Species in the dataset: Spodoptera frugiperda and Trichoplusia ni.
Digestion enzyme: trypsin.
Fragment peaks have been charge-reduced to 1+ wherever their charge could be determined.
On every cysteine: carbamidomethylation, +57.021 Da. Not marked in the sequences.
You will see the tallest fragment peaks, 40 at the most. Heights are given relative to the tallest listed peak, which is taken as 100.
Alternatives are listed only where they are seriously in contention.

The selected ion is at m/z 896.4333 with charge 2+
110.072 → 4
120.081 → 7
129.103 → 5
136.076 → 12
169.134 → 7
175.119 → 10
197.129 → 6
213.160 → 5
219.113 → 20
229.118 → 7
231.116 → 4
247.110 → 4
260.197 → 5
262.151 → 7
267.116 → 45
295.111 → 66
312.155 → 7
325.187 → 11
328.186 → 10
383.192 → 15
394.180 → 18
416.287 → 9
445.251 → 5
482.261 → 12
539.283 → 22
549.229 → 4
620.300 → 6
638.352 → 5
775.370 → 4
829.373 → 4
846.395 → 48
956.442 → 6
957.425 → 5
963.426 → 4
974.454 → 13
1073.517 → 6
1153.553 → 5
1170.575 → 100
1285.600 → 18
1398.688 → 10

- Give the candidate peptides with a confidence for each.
  YMVLDPVQPEQTESR (99%)

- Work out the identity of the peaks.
  y10 at 1170.575, b2 at 295.111, y7 at 846.395, a2 at 267.116, b3 at 394.180, y11 at 1285.600, y8 at 974.454, imm(Y) at 136.076, PVQ internal at 325.187, y1 at 175.119, y12 at 1398.688, VLD internal at 328.186, PV-CO internal at 169.134, DPV internal at 312.155, y2 at 262.151, LD internal at 229.118, y5 at 620.300, PV internal at 197.129, y9 at 1073.517, y8-H2O at 956.442, y10-NH3 at 1153.553, y8-NH3 at 957.425, VL internal at 213.160, y7-NH3 at 829.373, MV internal at 231.116

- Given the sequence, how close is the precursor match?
  The mass error is +0.6 ppm, as the calculated m/z is 896.4327.

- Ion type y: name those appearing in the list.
  y1, y2, y5, y7, y8, y9, y10, y11 and y12.

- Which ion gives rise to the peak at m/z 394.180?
  m/z 394.180 = b3; the first 3 residues (YMV), charge 1+.

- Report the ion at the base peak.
  What appears at m/z 1170.575 is y10, namely the last 10 residues (PVQPEQTESR), charge 1+.